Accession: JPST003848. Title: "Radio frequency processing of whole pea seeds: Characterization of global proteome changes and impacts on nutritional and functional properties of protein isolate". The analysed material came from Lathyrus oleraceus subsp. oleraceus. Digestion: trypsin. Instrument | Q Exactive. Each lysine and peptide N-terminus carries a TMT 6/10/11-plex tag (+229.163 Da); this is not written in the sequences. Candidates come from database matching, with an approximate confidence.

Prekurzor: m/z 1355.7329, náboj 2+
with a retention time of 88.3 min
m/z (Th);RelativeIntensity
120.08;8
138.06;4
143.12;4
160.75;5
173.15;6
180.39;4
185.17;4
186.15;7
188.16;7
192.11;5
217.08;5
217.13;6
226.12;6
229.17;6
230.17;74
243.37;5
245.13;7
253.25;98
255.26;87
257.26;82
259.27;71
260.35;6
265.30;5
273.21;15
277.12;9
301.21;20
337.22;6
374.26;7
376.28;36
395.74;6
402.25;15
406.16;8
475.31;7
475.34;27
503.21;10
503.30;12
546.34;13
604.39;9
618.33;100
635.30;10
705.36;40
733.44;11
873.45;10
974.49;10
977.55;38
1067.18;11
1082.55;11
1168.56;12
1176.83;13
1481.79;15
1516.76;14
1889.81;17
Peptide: ATTDSPATLTGVIFEPFEEVK
Confidence: confident, 99%
Mods: only the fixed ones | Theoretical neutral mass: 2709.4519 Da | Precursor mass error: -0.2 ppm | Bonds covered: 12 of 20 | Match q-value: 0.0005 | Source protein: Ferritin (KIW84_076769, A0A9D4W0Q4) | Protein's organism: Pisum sativum | Peptide ends: one end was not made by the enzyme
Annotation: 376.28 -> y1 +K; 475.34 -> y2 +V; 604.39 -> y3 +E; 733.44 -> y4 +E; 977.55 -> y6 +PF; 301.21 -> b1 +A; 402.25 -> b2 +T; 503.30 -> b3 +T; 618.33 -> b4 +D; 705.36 -> b5 +S; 873.45 -> b7 +PA; 974.49 -> b8 +T; 273.21 -> a1; 374.26 -> a2; 475.31 -> a3; 406.16 -> int. FEE; 503.21 -> int. EPFE; 120.08 -> imm. F; 230.17 -> tag ion